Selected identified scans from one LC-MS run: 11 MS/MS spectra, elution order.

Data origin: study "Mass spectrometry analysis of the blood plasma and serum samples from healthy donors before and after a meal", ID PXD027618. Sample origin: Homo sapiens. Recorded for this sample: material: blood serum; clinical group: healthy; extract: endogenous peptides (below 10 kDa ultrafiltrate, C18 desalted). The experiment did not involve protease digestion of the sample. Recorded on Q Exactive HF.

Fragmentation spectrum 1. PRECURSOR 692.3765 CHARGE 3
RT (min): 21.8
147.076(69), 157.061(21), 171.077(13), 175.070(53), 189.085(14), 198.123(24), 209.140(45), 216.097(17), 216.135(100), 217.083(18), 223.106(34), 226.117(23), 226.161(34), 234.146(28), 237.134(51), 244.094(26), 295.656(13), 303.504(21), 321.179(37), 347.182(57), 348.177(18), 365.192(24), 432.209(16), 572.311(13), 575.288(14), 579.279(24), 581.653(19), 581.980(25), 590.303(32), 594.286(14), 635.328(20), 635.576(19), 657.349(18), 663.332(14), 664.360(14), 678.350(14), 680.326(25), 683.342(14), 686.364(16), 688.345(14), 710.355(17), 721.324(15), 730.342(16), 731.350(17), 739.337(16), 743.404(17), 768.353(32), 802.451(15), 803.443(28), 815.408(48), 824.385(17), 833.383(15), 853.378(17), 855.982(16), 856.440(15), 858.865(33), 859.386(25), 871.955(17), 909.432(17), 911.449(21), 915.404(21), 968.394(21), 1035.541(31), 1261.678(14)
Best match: HVQPQPQPKPQVQLHVQS
Certainty: fairly high, 90%
PTMs: none; Error: +0.2 ppm; Bond coverage: 6 of 17
Annotated peaks: [(209.14, "a2"), (216.10, "y2-H2O"), (217.08, "y2-NH3"), (237.13, "b2"), (295.66, "b5++"), (347.18, "b3-H2O"), (365.19, "b3"), (590.30, "b5"), (686.36, "parent-H2O+++"), (743.40, "y13++"), (803.44, "b14++"), (815.41, "b7"), (855.98, "y15++"), (1035.54, "y9")]

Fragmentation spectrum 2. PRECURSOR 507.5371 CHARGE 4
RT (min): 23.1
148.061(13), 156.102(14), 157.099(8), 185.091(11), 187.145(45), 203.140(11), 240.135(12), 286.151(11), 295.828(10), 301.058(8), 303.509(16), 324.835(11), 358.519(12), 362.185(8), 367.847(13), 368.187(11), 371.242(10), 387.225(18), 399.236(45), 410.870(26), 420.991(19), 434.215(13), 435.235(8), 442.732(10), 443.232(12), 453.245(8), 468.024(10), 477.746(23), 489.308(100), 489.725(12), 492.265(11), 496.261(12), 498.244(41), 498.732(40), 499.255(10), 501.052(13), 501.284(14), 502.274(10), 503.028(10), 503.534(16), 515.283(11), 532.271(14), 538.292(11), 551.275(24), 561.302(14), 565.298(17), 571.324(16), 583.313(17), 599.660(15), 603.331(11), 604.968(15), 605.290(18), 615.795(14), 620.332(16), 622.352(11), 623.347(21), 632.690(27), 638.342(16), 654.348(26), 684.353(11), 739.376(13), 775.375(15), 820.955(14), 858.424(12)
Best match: RELPSAVSRDKSSKVPSAL
Certainty: fairly high, 90%
PTMs: none; Error: +1.1 ppm; Bond coverage: 8 of 18
Annotated peaks: [(203.14, "y2"), (240.14, "b4-NH3++"), (286.15, "b2"), (371.24, "a3"), (387.23, "y4"), (399.24, "b3"), (503.03, "parent-H2O++++"), (565.30, "b5-H2O"), (583.31, "b5"), (620.33, "b11++"), (632.69, "b18+++"), (654.35, "b6"), (820.96, "b15++")]

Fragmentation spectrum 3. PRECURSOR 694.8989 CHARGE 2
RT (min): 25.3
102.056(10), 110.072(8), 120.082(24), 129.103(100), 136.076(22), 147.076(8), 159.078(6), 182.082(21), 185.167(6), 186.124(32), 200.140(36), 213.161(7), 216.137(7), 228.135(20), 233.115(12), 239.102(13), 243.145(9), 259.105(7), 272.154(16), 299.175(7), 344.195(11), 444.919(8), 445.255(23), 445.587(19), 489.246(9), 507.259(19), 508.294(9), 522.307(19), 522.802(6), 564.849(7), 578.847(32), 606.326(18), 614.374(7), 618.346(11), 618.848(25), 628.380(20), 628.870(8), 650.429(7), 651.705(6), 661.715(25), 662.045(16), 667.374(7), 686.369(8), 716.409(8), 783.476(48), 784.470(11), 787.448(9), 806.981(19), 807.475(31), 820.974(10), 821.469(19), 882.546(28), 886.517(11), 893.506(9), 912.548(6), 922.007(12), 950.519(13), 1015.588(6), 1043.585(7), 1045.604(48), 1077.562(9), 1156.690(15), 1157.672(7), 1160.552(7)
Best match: TGGKYVPRAILVD
Certainty: high, 99%
PTMs: none; Error: +0.6 ppm; Bond coverage: 7 of 12
Annotated peaks: [(136.08, "immonium Y"), (159.08, "b2"), (233.12, "y2"), (243.15, "int. GGK"), (344.20, "b4"), (489.25, "b5-H2O"), (507.26, "b5"), (522.31, "b10++"), (578.85, "b11++"), (606.33, "b6"), (628.38, "b12++"), (783.48, "y7"), (882.55, "y8"), (1045.60, "y9"), (1156.69, "b11")]

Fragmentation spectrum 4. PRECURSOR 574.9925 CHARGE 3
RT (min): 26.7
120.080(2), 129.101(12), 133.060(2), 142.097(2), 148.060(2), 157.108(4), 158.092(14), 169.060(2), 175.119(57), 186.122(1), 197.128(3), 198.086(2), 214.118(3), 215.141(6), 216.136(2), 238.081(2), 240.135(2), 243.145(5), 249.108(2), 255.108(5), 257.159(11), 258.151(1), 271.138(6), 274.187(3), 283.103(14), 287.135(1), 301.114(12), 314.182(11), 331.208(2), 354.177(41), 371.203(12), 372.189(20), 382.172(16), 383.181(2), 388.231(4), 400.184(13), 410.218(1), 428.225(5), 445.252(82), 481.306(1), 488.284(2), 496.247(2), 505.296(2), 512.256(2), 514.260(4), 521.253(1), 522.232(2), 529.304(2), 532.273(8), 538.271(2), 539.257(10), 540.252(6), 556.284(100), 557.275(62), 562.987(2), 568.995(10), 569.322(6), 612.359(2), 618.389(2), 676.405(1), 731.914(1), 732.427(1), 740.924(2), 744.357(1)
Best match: EIEKFDKSKLKKTE
Certainty: fairly high, 90%
PTMs: none; Error: -0.4 ppm; Bond coverage: 8 of 13
Annotated peaks: [(120.08, "immonium F"), (148.06, "y1"), (215.14, "a2"), (249.11, "y2"), (481.31, "y8++"), (505.30, "y4"), (569.00, "parent-H2O+++"), (569.32, "parent-NH3+++"), (612.36, "y10++"), (618.39, "y5"), (676.41, "y11++"), (731.91, "y12-H2O++"), (740.92, "y12++"), (744.36, "b6-H2O")]

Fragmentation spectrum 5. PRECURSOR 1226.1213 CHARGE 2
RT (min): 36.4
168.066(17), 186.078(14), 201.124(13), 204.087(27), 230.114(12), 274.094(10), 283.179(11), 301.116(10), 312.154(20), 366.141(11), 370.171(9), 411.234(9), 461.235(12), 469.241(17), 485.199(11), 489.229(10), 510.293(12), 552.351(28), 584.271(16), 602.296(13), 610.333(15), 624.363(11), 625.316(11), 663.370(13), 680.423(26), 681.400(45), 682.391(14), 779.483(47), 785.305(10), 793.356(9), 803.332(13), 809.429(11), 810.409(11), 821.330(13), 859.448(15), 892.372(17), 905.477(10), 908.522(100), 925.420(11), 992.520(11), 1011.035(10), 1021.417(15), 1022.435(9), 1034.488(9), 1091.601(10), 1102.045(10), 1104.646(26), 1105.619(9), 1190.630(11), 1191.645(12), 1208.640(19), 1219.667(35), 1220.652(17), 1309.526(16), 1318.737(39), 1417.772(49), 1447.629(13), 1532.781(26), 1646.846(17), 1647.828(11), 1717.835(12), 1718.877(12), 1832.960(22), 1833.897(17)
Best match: VQGPKGLVEPVDVVDNADGTQTVN
Certainty: fairly high, 90%
PTMs: none; Error: -0.3 ppm; Bond coverage: 9 of 23
Annotated peaks: [(283.18, "int. GPK"), (301.12, "int. DNA"), (312.15, "int. PVD"), (411.23, "int. QGPK"), (461.24, "y4"), (510.29, "int. PVDVV"), (610.33, "b12++"), (625.32, "int. PVDVVD"), (663.37, "b7-NH3"), (779.48, "b8"), (859.45, "b17++"), (908.52, "b9"), (1102.05, "b22-NH3++"), (1104.65, "b11"), (1219.67, "b12"), (1318.74, "b13"), (1646.85, "b16"), (1832.96, "b18")]

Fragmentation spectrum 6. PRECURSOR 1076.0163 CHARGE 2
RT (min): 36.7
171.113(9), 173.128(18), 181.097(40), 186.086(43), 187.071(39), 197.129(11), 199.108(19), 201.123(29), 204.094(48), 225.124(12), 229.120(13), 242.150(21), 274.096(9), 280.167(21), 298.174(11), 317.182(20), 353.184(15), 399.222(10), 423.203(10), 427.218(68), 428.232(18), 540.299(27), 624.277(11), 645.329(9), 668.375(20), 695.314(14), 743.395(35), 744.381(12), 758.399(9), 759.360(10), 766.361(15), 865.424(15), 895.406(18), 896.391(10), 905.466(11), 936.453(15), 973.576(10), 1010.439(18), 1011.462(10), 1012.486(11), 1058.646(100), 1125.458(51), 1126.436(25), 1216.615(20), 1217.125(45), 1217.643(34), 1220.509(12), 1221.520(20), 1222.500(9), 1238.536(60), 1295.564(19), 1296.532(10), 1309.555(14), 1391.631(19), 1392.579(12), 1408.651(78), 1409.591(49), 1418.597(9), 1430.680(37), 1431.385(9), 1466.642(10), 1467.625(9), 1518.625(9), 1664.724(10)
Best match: AVPPNNSNAAEDDLPTVELQG
Certainty: fairly high, 90%
PTMs: none; Error: +2.5 ppm; Bond coverage: 7 of 20
Annotated peaks: [(171.11, "b2"), (186.09, "y2-H2O"), (187.07, "y2-NH3"), (204.09, "y2"), (317.18, "y3"), (427.22, "int. DLPT"), (624.28, "int. PPNNSN"), (743.40, "y7"), (865.42, "b9"), (936.45, "b10"), (1295.56, "b13"), (1391.63, "b14-NH3"), (1408.65, "b14")]

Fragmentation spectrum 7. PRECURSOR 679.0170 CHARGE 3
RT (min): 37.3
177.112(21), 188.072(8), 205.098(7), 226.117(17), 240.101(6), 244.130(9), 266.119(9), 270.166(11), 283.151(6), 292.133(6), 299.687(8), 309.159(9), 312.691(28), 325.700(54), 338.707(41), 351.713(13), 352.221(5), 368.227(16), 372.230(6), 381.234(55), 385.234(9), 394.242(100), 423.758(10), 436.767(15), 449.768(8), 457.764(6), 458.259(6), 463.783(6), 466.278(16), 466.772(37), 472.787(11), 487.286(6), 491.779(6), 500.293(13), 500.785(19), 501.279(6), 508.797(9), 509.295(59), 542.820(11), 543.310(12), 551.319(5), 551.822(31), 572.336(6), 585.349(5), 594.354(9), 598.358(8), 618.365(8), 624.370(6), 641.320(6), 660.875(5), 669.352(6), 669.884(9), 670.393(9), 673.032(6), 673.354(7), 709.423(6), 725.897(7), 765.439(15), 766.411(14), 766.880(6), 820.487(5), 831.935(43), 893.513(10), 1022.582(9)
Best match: (ac)-SDKPDLSEVEKFDRSKL
Certainty: fairly high, 90%
PTMs: acetylation on the N-terminus; Error: +1.1 ppm; Bond coverage: 7 of 16
Annotated peaks: [(618.37, "y5"), (669.35, "y11++"), (673.35, "parent-NH3+++"), (725.90, "y12++"), (765.44, "y6"), (831.94, "y14++"), (893.51, "y7"), (1022.58, "y8")]

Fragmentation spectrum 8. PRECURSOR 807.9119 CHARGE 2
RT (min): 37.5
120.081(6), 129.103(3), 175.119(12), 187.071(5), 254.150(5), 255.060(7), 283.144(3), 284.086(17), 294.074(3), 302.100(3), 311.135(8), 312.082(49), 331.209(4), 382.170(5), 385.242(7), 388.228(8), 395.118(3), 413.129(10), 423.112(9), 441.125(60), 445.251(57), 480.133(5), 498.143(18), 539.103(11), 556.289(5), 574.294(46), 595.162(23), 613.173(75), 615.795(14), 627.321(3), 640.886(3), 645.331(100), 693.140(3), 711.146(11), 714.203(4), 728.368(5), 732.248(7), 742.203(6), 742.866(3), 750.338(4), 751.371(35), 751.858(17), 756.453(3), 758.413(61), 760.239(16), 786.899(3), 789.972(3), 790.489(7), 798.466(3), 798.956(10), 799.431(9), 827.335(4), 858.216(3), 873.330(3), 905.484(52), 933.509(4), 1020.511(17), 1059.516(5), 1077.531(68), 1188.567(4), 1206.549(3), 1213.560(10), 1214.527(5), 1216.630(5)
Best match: (pyro)-QAGAAGSRMNFRPGVL
Certainty: fairly high, 90%
PTMs: cyclisation to pyroglutamate on the N-terminus; Error: -0.2 ppm; Bond coverage: 4 of 15
Annotated peaks: [(120.08, "immonium F"), (311.14, "b4"), (382.17, "b5"), (385.24, "y4"), (615.80, "b12++"), (933.51, "y8"), (1213.56, "b12-NH3"), (1216.63, "y11-NH3")]

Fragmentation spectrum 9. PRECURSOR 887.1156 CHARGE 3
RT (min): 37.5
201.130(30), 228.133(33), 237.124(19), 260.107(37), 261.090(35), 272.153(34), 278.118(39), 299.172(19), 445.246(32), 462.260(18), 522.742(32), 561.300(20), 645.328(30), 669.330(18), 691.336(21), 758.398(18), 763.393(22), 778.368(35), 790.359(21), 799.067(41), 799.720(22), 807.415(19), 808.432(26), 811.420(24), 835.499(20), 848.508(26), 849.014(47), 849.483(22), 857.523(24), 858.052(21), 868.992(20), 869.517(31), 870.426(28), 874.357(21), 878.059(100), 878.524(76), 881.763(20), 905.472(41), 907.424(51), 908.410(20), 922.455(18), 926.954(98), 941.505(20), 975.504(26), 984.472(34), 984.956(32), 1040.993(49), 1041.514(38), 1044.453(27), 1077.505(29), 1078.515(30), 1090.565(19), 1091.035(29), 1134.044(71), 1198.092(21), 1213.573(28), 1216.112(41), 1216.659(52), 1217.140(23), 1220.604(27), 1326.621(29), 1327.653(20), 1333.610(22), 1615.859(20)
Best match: YTKSVIDLRPEDVVHESGSLGDRS
Certainty: fairly high, 90%
PTMs: none; Error: +0.0 ppm; Bond coverage: 9 of 23
Annotated peaks: [(237.12, "a2"), (522.74, "y10++"), (561.30, "b5-H2O"), (691.34, "y7"), (778.37, "y8"), (807.42, "b7"), (808.43, "b14++"), (870.43, "y16++"), (907.42, "y9"), (926.95, "y17++"), (941.51, "b16++"), (984.47, "y18++"), (1044.45, "y10"), (1090.57, "y20++"), (1198.09, "y22++"), (1615.86, "b14")]

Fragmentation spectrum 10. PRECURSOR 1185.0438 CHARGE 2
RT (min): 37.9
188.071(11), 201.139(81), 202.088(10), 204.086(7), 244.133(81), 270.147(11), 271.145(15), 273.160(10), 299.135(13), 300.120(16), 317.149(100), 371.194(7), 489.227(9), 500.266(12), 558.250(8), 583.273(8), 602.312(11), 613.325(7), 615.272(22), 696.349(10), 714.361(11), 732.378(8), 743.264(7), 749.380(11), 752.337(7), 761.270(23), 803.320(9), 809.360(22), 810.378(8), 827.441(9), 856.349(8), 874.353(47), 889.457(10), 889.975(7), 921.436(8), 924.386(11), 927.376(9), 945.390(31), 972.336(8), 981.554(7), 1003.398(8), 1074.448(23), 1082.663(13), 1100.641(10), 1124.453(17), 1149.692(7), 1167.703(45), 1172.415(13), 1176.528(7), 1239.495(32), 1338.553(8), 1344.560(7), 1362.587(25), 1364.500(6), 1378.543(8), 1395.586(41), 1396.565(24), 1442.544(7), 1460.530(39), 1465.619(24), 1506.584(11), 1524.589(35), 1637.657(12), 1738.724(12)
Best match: LSSLTETIEGVDAEDGHGPGEQQ
Certainty: high, 99%
PTMs: none; Error: +2.7 ppm; Bond coverage: 11 of 22
Annotated peaks: [(270.15, "b3-H2O"), (558.25, "y5"), (613.33, "b6-H2O"), (615.27, "y6"), (714.36, "b7-H2O"), (732.38, "b7"), (752.34, "y7"), (809.36, "y8"), (827.44, "b8-H2O"), (924.39, "y9"), (1124.45, "y11"), (1176.53, "parent-NH3++"), (1239.50, "y12"), (1338.55, "y13"), (1378.54, "y14-NH3"), (1395.59, "y14"), (1506.58, "y15-H2O"), (1738.72, "y17")]

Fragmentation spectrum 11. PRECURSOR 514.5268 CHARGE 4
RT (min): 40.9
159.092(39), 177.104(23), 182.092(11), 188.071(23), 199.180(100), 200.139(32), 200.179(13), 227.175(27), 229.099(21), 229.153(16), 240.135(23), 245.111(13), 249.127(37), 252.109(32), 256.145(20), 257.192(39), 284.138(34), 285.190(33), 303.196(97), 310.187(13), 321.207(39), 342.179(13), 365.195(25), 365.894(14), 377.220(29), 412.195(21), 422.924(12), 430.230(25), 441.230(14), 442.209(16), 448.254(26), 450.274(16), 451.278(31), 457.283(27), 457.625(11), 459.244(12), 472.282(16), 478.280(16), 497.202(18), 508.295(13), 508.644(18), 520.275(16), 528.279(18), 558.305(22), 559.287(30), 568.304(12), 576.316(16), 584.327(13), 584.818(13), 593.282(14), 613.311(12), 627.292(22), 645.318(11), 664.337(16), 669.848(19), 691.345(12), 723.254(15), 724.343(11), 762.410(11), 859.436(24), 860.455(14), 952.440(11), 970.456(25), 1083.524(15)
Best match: ILGGHLDAKGSFPWQAKMV
Certainty: fairly high, 90%
PTMs: none; Error: +0.5 ppm; Bond coverage: 8 of 18
Annotated peaks: [(159.09, "immonium W"), (199.18, "a2"), (227.18, "b2"), (249.13, "y2"), (252.11, "int. GGH"), (365.20, "int. LGGH"), (377.22, "y3"), (412.20, "int. PWQ"), (430.23, "y7++"), (448.25, "y4"), (478.28, "b5"), (559.29, "y5-NH3"), (576.32, "y5"), (724.34, "y13-NH3++"), (762.41, "y6"), (859.44, "y7")]